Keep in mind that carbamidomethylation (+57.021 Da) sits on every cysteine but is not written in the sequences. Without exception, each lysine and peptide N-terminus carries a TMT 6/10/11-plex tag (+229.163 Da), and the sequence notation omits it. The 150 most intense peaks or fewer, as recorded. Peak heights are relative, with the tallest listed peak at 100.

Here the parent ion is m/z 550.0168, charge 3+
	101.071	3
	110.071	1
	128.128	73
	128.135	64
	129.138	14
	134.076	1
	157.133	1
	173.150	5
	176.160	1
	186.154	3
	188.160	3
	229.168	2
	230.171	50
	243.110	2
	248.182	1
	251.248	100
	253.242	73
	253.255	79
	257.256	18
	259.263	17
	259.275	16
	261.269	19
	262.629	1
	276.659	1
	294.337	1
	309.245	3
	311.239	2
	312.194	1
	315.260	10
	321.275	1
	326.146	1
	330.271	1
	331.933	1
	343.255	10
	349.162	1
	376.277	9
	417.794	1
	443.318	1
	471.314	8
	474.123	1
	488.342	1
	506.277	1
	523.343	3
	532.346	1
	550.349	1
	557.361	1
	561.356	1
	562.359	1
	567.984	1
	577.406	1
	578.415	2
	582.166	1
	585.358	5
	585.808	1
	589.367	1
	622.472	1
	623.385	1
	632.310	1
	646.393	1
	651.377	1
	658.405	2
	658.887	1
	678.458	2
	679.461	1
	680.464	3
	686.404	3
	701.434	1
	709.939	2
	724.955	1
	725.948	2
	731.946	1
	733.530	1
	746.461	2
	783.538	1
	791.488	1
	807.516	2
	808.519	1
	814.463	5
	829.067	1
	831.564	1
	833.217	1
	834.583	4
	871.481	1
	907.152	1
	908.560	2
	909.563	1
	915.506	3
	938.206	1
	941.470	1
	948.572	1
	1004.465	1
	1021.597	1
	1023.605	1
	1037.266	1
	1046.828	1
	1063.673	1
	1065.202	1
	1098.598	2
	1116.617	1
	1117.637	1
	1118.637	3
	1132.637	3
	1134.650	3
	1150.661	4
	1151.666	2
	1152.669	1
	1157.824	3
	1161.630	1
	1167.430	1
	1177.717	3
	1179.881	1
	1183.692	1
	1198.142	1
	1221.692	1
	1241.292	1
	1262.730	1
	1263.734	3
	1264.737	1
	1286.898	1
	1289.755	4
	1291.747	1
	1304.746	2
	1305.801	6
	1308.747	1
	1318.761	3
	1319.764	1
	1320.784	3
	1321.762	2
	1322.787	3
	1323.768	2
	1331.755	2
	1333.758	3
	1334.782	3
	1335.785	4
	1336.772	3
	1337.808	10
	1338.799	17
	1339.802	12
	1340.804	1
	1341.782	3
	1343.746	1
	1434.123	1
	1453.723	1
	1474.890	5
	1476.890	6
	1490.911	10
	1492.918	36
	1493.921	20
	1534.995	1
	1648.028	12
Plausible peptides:
1) LQNTQTKK: 90%
Modifications: only the fixed ones | Formula: C64[13C]12H133N16[15N]3O20 | Cleavages seen: 7 of 7 | Observed mass: 1647.029 Da | Order not shown by the fragments: none
Interpreted peaks: {"128.128": "reporter ion", "128.135": "reporter ion", "230.171": "tag ion", "129.138": "reporter ion", "1648.028": "precursor", "343.255": "b_1", "315.260": "a_1", "376.277": "y_1", "471.314": "b_2", "1305.801": "y_7", "585.358": "b_3", "814.463": "b_5", "834.583": "y_3", "686.404": "b_4", "101.071": "Q immonium", "523.343": "y_5-H2O^2", "1177.717": "y_6", "915.506": "b_6", "658.405": "a_4", "1063.673": "y_5", "417.794": "y_3^2", "733.530": "y_2", "532.346": "y_5^2", "589.367": "y_6^2", "443.318": "a_2", "557.361": "a_3"}

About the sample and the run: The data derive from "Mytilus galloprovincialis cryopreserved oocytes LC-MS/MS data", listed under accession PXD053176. The material is from Mytilus galloprovincialis. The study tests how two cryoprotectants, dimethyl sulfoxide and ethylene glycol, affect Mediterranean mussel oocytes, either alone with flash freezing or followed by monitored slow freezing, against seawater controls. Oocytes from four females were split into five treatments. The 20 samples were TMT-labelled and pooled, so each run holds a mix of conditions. Protein cleavage by trypsin. Tandem mass spectra were obtained on LTQ Orbitrap Elite.